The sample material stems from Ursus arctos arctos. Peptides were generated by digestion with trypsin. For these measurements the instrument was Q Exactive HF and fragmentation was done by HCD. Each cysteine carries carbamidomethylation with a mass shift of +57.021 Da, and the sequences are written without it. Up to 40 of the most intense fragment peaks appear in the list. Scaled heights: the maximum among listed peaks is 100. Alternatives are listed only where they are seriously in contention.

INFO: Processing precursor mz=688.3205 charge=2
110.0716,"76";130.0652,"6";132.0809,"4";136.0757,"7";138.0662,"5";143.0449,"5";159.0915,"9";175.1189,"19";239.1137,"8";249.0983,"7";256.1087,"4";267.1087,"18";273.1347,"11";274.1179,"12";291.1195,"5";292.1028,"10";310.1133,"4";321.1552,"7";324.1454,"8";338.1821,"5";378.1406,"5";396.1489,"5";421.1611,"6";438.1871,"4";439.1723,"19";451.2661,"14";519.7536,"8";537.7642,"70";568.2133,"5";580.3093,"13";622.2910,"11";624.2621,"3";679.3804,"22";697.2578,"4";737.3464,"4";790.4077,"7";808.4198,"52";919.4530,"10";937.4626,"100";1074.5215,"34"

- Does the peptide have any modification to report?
  Yes - deamidation on N1.

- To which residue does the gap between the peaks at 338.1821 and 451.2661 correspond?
  The distance between the peaks is 113.0840, which fits the residue mass of leucine or isoleucine (L/I), 113.0841.

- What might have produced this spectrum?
  #1 N[Deamidated]WHEEVELYR: firm

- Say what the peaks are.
  - y1, 175.12
- y2, 338.18
- y3, 451.27
- y4, 580.31
- y5, 679.38
- y6, 808.42
- y7, 937.46
- y8, 1074.52
- y8^2, 537.76
- b3, 439.17
- b4, 568.21
- b5, 697.26
- y2-17, 321.16
- y6-18, 790.41
- y7-18, 919.45
- y9-17^2, 622.29
- b3-18, 421.16
- a2, 274.12
- HE-28 internal, 239.11
- HE-18 internal, 249.10
- HE internal, 267.11
- WH internal, 324.15
- HEE-18 internal, 378.14
- HEE internal, 396.15
- immonium H, 110.07
- immonium Y, 136.08
- immonium W, 159.09

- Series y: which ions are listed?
  y1, y2, y3, y4, y5, y6, y7 and y8.

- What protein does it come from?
  Apolipoprotein A-I (APOA1, A0A452S0P0, Ursus americanus), residues 130 to 139.

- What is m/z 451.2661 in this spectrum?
  Ion: y3. m/z: 451.2661. Corresponds to the last 3 residues (LYR), charge 1+.

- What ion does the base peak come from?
  Identity of m/z 937.4626: y7 - the last 7 residues (EEVELYR), charge 1+.